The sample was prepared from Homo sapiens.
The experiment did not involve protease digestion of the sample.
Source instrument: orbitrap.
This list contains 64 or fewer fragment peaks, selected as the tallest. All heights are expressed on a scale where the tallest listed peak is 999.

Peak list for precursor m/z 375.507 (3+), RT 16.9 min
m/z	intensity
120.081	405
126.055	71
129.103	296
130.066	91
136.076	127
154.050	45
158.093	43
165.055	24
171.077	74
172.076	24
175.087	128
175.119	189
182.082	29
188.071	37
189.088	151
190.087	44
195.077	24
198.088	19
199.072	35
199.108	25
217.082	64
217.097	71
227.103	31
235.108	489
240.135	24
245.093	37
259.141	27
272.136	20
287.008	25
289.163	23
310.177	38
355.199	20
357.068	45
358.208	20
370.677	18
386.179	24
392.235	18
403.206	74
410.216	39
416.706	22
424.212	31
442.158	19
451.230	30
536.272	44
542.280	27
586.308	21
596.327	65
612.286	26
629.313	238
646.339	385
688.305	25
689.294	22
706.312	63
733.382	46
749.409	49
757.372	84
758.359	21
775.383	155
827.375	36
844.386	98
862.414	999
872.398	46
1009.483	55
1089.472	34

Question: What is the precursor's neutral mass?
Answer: Taking the proton mass 1.00728 off the m/z and then multiplying by 3 gives 1123.499 Da.

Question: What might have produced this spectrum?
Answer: {"DFSESRNNR": "very strong"}

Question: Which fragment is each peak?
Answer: y7 862.414, a2 235.108, Imm-F 120.081, y5 646.339, y5-NH3 629.313, y1 175.119, y6 775.383, int SE-CO 189.088, y6-H2O 757.372, y3 403.206, int SE 217.082, y8 1009.483, y1-NH3 158.093, b2-H2O 245.093, int SE-H2O 199.072, y4-NH3 542.280, y3-NH3 386.179, y2 289.163, y6-NH3 758.359, y2-NH3 272.136